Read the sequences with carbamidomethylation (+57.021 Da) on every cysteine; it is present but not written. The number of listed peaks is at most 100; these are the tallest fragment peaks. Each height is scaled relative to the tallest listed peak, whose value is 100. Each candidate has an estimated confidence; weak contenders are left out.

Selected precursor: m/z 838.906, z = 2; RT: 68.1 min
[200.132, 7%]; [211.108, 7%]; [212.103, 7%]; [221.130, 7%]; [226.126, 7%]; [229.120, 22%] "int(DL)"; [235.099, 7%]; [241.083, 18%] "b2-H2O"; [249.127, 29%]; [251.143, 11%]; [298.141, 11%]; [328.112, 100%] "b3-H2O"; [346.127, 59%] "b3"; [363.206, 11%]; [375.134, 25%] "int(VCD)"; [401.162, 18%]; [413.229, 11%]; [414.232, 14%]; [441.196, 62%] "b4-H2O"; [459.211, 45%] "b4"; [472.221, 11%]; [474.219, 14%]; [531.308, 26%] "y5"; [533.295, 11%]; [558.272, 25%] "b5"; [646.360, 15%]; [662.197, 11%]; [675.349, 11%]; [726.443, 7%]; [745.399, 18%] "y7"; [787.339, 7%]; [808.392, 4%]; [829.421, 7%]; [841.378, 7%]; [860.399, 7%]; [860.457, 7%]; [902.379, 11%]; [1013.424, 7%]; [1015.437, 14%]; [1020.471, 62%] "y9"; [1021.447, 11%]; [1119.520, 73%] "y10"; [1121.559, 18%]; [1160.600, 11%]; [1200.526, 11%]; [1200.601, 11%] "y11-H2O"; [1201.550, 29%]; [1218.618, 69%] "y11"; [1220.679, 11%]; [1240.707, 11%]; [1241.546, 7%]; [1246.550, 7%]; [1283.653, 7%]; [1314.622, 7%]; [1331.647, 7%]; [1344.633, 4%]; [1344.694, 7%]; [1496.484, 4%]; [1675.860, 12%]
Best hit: (ac)-SESLVVCDVDGDLVK 90%
Chemical formula: C70H117N17O28S | Monoisotopic mass: 1675.7975 Da | Bond coverage: 6 of 14 | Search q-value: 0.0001 | Precursor neutral mass: 1675.797 Da | Stretches of unproven order: S1-S3, C7-D8, V9-D10, G11-K15

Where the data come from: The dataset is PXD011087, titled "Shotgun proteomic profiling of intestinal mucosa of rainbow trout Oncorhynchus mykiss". Material from Oncorhynchus mykiss was analysed. Conditions of this sample: material: posterior intestinal mucosa; treatment: Yersinia ruckeri biotype 1 (CSF007-82) bath exposure; time: 3 days post exposure; extract: FASP tryptic digest. The proteins underwent trypsin digestion. Recorded on TripleTOF 5600.